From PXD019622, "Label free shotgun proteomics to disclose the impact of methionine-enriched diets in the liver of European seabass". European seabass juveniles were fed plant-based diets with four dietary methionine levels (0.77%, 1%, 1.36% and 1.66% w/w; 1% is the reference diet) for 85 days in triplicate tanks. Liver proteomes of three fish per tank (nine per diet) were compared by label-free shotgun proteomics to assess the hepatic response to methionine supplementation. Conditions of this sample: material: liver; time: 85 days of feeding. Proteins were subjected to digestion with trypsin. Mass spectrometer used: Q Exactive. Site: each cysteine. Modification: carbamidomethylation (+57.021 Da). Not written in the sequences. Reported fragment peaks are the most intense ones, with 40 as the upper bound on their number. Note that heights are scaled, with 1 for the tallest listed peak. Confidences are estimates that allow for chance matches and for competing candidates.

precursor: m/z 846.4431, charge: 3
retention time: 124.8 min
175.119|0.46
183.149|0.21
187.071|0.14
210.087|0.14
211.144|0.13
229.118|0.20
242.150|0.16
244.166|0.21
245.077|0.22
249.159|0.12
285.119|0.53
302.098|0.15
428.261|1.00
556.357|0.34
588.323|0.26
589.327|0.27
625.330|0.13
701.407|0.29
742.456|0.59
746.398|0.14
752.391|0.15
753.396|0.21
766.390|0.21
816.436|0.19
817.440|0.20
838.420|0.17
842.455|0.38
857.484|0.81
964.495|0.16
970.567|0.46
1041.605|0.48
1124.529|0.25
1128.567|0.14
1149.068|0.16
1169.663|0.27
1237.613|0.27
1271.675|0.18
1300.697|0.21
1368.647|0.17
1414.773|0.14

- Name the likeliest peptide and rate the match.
  * KLVETTYECLMQAIDSVKPGVR (0.99)

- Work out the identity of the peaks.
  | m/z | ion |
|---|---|
| 428.261 | y4 |
| 857.484 | y8 |
| 742.456 | y7 |
| 1041.605 | y10 |
| 970.567 | y9 |
| 175.119 | y1 |
| 556.357 | y5 |
| 1169.663 | y11 |
| 1237.613 | b10 |
| 1124.529 | b9 |
| 1300.697 | y12 |
| 817.440 | b7-H2O |
| 229.118 | int. VE |
| 1368.647 | b11 |
| 964.495 | b8 |

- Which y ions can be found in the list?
  y1, y4, y5, y7, y8, y9, y10, y11 and y12.

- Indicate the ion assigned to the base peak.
  m/z 428.261 is identified as y4, representing the last 4 residues (PGVR), charge 1+.